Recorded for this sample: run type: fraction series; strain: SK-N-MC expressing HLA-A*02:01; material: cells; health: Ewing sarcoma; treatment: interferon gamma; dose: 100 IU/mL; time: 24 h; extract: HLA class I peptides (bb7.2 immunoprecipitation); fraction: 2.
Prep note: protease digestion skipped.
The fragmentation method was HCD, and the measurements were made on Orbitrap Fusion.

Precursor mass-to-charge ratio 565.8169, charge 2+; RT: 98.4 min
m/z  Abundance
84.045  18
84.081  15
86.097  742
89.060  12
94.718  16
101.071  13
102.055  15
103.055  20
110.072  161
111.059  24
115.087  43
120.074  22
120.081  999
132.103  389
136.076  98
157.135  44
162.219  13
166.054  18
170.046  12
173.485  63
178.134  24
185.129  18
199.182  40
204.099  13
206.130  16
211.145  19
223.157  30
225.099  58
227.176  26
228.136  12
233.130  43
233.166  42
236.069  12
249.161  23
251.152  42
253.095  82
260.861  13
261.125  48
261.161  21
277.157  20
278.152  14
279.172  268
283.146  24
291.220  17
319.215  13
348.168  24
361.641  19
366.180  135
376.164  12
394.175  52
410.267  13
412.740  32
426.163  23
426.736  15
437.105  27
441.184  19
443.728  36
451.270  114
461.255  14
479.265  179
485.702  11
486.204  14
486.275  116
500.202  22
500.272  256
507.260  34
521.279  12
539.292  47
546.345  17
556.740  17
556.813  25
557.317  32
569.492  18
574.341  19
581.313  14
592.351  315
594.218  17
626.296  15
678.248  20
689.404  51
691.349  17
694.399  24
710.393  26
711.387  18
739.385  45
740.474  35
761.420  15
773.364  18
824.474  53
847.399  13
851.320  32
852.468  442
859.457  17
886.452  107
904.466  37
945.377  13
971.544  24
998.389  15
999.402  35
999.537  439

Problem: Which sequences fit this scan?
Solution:
#1 LLDHLPYFI (0.99)

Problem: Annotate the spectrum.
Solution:
132.103: y1
279.172: y2
539.292: y4
904.466: y7
227.176: b2
479.265: b4
592.351: b5
689.404: b6
852.468: b7
426.736: b7++
999.537: b8
500.272: b8++
261.161: y2-H2O
521.279: y4-H2O
886.452: y7-H2O
443.728: y7-H2O++
461.255: b4-H2O
574.341: b5-H2O
199.182: a2
451.270: a4
824.474: a7
971.544: a8
556.813: precursor-H2O++
211.145: LP internal
223.157: HL-CO internal
225.099: DH-CO internal
233.130: PY-CO internal
251.152: HL internal
253.095: DH internal
261.125: PY internal
366.180: LDH internal
86.097: L/I immonium
110.072: H immonium
120.081: F immonium
136.076: Y immonium
557.317: precursor-H2O++ 13C

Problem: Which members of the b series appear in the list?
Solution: b2, b4, b5, b6, b7 and b8.